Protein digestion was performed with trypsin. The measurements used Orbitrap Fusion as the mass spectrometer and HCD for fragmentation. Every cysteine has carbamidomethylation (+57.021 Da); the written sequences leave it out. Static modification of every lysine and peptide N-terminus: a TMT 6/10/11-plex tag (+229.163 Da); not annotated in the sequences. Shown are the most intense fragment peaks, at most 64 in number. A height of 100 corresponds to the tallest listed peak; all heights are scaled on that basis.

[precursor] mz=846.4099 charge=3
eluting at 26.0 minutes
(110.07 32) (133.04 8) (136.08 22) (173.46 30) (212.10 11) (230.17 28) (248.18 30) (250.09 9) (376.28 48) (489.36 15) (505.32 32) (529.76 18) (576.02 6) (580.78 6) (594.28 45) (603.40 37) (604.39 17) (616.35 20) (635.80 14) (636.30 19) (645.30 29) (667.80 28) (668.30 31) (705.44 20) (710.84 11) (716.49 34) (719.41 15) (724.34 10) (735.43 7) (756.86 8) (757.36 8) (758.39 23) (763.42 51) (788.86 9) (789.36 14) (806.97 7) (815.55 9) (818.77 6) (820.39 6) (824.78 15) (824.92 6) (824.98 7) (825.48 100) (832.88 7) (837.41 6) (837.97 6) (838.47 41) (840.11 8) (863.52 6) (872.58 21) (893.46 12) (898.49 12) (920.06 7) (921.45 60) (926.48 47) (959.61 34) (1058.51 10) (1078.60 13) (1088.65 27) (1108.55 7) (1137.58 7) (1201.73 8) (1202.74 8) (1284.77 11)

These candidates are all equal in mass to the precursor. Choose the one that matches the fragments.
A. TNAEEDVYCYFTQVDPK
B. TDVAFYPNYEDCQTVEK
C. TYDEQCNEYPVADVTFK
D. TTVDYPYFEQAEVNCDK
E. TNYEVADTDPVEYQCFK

The answer is B. Matched b and y ions per candidate: 2 for A, 9 for B, 2 for C, 1 for D and 1 for E.

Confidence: strong, 90%
Annotation: 133.04 is imm C(cam), 136.08 is imm Y, 230.17 is tag ion, 376.28 is y1, 505.32 is y2, 604.39 is y3, 616.35 is b4, 705.44 is y4, 763.42 is b5, 898.49 is a6, 926.48 is b6, 1108.55 is y7, 1137.58 is b8